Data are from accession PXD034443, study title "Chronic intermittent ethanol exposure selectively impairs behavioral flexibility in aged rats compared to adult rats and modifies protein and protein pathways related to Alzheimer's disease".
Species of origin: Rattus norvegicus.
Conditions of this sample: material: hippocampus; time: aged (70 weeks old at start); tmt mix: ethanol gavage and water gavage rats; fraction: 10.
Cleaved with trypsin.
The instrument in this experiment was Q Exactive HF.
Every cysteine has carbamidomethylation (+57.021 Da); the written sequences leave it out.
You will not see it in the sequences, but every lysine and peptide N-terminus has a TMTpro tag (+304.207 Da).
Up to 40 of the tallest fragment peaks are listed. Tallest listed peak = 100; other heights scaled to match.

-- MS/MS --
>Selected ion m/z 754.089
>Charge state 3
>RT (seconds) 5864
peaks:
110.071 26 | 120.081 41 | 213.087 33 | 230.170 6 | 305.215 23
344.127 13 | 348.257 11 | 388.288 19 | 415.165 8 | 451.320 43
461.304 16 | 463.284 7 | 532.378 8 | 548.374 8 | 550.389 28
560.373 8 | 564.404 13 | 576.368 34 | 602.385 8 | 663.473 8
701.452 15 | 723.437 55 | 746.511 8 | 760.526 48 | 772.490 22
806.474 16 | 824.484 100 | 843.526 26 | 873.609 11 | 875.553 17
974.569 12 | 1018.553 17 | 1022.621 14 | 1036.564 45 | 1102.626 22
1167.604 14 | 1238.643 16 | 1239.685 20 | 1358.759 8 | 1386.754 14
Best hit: TGLFTPDMAFET[-18.0106]IVK, probability 0.85
Cleavages seen: 12 of 14
Protein match: Isoform 5 of Dynamin-1 (Dnm1, P21575-5)
Protein positions: 400-414
Order taken from the database: T1-G2, P6-D7
What each peak is:
| m/z | ion |
|---|---|
| 451.320 | y1 |
| 550.389 | y2 |
| 663.473 | y3 |
| 746.511 | y4 |
| 875.553 | y5 |
| 1022.621 | y6 |
| 463.284 | b2 |
| 576.368 | b3 |
| 723.437 | b4 |
| 824.484 | b5 |
| 1036.564 | b7 |
| 1167.604 | b8 |
| 1238.643 | b9 |
| 532.378 | y2-H2O |
| 806.474 | b5-H2O |
| 1018.553 | b7-H2O |
| 548.374 | a3 |
| 213.087 | internal PD |
| 344.127 | internal PDM |
| 415.165 | internal PDMA |
| 120.081 | F immonium |
| 305.215 | tag ion |